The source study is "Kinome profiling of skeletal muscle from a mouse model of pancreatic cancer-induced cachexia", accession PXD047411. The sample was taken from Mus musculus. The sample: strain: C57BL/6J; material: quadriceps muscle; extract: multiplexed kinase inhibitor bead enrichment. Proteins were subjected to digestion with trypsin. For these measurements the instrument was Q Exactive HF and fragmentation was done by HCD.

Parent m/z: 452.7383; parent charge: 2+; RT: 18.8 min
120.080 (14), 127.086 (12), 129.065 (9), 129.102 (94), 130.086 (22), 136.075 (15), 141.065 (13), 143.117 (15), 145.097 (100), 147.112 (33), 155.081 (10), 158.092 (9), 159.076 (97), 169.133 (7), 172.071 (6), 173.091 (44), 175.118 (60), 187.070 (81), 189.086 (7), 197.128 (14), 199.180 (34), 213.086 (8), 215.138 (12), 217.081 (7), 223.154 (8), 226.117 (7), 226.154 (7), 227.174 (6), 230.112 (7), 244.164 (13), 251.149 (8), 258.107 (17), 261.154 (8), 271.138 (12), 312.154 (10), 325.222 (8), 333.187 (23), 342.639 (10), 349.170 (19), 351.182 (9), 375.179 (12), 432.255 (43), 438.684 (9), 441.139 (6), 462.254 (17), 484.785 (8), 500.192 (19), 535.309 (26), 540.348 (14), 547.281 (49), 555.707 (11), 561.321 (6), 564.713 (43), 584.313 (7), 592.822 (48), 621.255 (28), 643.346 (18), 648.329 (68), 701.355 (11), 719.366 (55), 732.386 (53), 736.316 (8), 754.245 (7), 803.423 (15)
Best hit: TAGNVLSDK
Match probability: 99%
Lower-ranked matches: none close
Mods: none | Precursor error: -4.5 ppm | Matched intensity: 29% | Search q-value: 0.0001 | Observed mass: 903.462 Da | Residues the ladder does not order: S7-D8
Assigned peaks:
120.080 14 ?
127.086 12 ?
129.065 9 ?
129.102 94 y1-18
130.086 22 y1-17
136.075 15 ?
141.065 13 ?
143.117 15 ?
145.097 100 a2
147.112 33 y1
155.081 10 b2-18
158.092 9 ?
159.076 97 ?
169.133 7 ?
172.071 6 ?
173.091 44 b2
175.118 60 ?
187.070 81 ?
189.086 7 ?
197.128 14 ?
199.180 34 ?
213.086 8 ?
215.138 12 ?
217.081 7 ?
223.154 8 ?
226.117 7 ?
226.154 7 ?
227.174 6 ?
230.112 7 b3
244.164 13 ?
251.149 8 ?
258.107 17 ?
261.154 8 ?
271.138 12 int GNV
312.154 10 ?
325.222 8 ?
333.187 23 ?
342.639 10 ?
349.170 19 y3
351.182 9 ?
375.179 12 ?
432.255 43 ?
438.684 9 ?
441.139 6 ?
462.254 17 y4
484.785 8 ?
500.192 19 ?
535.309 26 ?
540.348 14 ?
547.281 49 ?
555.707 11 ?
561.321 6 y5
564.713 43 ?
584.313 7 ?
592.822 48 ?
621.255 28 ?
643.346 18 ?
648.329 68 ?
701.355 11 ?
719.366 55 ?
732.386 53 y7
736.316 8 ?
754.245 7 ?
803.423 15 y8